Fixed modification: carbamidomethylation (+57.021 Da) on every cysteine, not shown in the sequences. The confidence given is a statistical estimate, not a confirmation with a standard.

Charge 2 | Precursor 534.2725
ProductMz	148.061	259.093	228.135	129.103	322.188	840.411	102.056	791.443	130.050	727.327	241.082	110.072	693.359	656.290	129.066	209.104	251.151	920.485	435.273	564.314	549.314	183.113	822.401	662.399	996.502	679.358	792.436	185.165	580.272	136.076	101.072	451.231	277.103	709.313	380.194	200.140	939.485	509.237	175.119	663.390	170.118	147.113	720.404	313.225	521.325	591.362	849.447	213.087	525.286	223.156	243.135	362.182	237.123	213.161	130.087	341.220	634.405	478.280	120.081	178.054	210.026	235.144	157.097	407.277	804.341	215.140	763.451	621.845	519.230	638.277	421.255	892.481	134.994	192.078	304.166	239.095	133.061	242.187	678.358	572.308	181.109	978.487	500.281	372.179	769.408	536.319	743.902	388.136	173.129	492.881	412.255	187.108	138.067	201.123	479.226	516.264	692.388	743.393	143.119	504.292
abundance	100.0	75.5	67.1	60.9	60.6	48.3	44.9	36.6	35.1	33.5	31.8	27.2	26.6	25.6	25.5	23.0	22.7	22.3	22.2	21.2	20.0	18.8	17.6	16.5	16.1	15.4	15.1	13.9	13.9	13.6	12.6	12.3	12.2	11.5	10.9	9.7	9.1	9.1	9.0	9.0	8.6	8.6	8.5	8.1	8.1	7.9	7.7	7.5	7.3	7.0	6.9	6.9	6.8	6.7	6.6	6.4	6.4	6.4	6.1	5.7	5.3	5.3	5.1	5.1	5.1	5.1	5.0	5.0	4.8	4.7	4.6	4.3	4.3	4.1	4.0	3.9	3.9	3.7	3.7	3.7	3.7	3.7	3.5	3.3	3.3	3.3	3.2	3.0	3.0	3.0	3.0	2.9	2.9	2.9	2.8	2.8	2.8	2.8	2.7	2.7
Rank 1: AGVLAHLEEE, 99%
Modifications: none
Monoisotopic mass: 1066.5295 Da
Mass error: +0.9 ppm
Matched intensity: 73%
Bonds covered: 9 of 9
Fragment annotation: y_1 = 148.061, y_2-H2O = 259.093, b_3 = 228.135, int GV-CO = 129.103, int LAH = 322.188, y_7 = 840.411, Imm-E = 102.056, b_8 = 791.443, y_1-H2O = 130.050, y_6 = 727.327, Imm-H = 110.072, y_5 = 656.290, b_2 = 129.066, int AH = 209.104, int HL = 251.151, b_9 = 920.485, int LAHL = 435.273, b_6 = 549.314, y_7-H2O = 822.401, b_7 = 662.399, y_9 = 996.502, int VL-CO = 185.165, a_2 = 101.072, int AHLE = 451.231, y_2 = 277.103, y_6-H2O = 709.313, int HLE = 380.194, a_3 = 200.140, y_8 = 939.485, int HLEE = 509.237, a_4 = 313.225, int HL-CO = 223.156, int LE = 243.135, int HLE-H2O = 362.182, int VL = 213.161, b_4 = 341.220, a_7 = 634.405, int GV = 157.097, int LE-CO = 215.140, a_8 = 763.451, y_4 = 519.230, y_5-H2O = 638.277, int VLAH = 421.255, int AH-CO = 181.109, y_9-H2O = 978.487, int LEE = 372.179, y_3-H2O = 388.136, b_5 = 412.255

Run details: Species of origin: Homo sapiens. Sample details: strain: HUVEC; material: endothelial cell lysate immunoprecipitate; treatment: VEGF; time: 60 min; method: nanoLC-MS/MS Q Exactive, label-free DDA. Fragmentation type: HCD.